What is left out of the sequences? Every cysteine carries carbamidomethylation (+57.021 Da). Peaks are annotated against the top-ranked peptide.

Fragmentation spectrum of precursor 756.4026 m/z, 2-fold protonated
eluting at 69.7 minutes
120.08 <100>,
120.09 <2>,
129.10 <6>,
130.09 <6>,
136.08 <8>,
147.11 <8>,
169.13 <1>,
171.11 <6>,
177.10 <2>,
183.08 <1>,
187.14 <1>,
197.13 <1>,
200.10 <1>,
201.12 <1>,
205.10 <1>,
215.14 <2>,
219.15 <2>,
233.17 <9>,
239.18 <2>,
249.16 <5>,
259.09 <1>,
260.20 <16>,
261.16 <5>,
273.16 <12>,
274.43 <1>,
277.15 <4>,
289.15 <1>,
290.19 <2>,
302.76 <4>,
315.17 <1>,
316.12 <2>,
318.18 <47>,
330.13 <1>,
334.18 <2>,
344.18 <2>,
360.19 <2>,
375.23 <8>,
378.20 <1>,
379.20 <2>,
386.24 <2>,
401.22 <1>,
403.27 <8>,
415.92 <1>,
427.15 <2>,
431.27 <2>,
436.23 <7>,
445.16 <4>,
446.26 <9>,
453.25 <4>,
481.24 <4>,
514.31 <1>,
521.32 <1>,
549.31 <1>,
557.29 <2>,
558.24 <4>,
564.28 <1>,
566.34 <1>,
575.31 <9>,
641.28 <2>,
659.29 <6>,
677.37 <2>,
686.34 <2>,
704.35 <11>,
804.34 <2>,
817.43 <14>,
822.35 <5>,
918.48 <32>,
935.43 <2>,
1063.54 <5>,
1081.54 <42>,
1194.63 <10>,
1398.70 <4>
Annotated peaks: 120.08 immonium F | 129.10 y(1)-H2O | 130.09 y(1)-NH3 | 136.08 immonium Y | 147.11 y(1) | 171.11 b(2) | 177.10 internal GF-CO | 187.14 internal TL-CO | 197.13 internal TL-H2O | 205.10 internal GF | 215.14 internal TL | 233.17 internal FL-CO | 249.16 internal LY-CO | 259.09 internal EE | 260.20 y(2) | 261.16 internal FL | 277.15 internal LY | 290.19 a(3) | 316.12 internal EAD | 318.18 b(3) | 330.13 internal EEA | 344.18 internal TLE | 360.19 internal LYT-H2O | 375.23 y(3) | 378.20 internal LYT | 403.27 a(4) | 431.27 b(4) | 445.16 internal EEAD | 446.26 y(4) | 481.24 internal GFLY | 557.29 y(5)-H2O | 575.31 y(5) | 677.37 b(6)-H2O | 686.34 y(6)-H2O | 704.35 y(6) | 817.43 y(7) | 918.48 y(8) | 1063.54 y(9)-H2O | 1081.54 y(9) | 1194.63 y(10)
Rank 1: LGFLYTLEEADIK
How sure: almost certain, 99%
Modified residues: none
Chemical formula: C71H110N14O22
Mass error: -0.8 ppm
Intensity explained: 83%
Bond coverage: 11 of 12
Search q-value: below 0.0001
Protein: Multiple inositol polyphosphate phosphatase 1 (Mipp1, Q9VV72)
Organism: Drosophila melanogaster
Order taken from the database: L1-G2

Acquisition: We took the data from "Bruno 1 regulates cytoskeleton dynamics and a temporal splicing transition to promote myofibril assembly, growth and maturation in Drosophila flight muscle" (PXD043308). The biological material was derived from Drosophila melanogaster. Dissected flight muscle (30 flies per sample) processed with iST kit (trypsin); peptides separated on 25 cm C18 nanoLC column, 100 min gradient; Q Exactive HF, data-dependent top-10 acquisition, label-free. Recorded for this sample: material: flight muscle. Protease: trypsin. Acquisition details: instrument Q Exactive HF, fragmentation HCD.